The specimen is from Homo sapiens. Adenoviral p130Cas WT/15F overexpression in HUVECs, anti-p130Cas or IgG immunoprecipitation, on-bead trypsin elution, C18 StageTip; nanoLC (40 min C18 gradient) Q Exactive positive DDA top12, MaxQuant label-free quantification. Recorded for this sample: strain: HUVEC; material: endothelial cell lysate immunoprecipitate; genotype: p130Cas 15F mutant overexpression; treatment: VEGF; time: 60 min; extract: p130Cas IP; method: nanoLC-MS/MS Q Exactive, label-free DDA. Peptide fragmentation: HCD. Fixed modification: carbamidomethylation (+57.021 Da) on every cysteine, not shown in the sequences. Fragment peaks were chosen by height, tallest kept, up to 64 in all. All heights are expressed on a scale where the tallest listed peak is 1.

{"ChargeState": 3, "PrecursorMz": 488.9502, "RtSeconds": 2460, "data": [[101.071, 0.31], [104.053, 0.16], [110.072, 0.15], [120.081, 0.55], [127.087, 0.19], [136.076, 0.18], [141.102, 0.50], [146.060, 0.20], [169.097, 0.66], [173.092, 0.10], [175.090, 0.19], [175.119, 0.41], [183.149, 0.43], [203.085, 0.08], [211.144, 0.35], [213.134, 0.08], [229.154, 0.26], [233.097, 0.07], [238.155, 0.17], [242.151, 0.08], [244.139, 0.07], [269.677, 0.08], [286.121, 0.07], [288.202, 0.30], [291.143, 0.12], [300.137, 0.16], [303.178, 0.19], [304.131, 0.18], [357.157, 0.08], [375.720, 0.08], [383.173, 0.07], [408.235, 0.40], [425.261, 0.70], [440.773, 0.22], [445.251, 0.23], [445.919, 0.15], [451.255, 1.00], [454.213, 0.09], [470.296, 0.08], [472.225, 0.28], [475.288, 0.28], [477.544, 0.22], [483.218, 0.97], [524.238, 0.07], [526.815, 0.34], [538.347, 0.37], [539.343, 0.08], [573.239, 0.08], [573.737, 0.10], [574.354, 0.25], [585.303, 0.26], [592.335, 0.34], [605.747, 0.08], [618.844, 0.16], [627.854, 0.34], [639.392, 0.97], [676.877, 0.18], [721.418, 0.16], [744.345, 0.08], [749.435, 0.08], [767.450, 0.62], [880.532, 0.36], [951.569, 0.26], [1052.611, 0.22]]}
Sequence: LPAMTALQTLHLR
Certainty: 0.99
Share of listed intensity explained: 69% | Backbone bonds with an ion: 12 of 12 | Protein match: Protein flightless-1 homolog (FLII, Q13045) | Location: 194-206 | Species: Homo sapiens | Residues the ladder does not order: none
Peak annotations:
Q immonium 101.071
M immonium 104.053
H immonium 110.072
internal PA-CO 141.102
internal PA 169.097
internal TA 173.092
internal AM-CO 175.090
y1 175.119
a2 183.149
internal AM 203.085
b2 211.144
y3 2+ 213.134
internal MT 233.097
internal LQ 242.151
y4 2+ 269.677
internal AMT-H2O 286.121
y2 288.202
internal PAM 300.137
internal AMT 304.131
y6-NH3 2+ 375.720
y3-NH3 408.235
y3 425.261
y7 2+ 440.773
y12 3+ 451.255
internal PAMTA 472.225
y9 2+ 526.815
y4 538.347
b6 585.303
y10 2+ 592.335
y11-H2O 2+ 618.844
y11 2+ 627.854
y5 639.392
y6-H2O 749.435
y6 767.450
y7 880.532
y8 951.569
y9 1052.611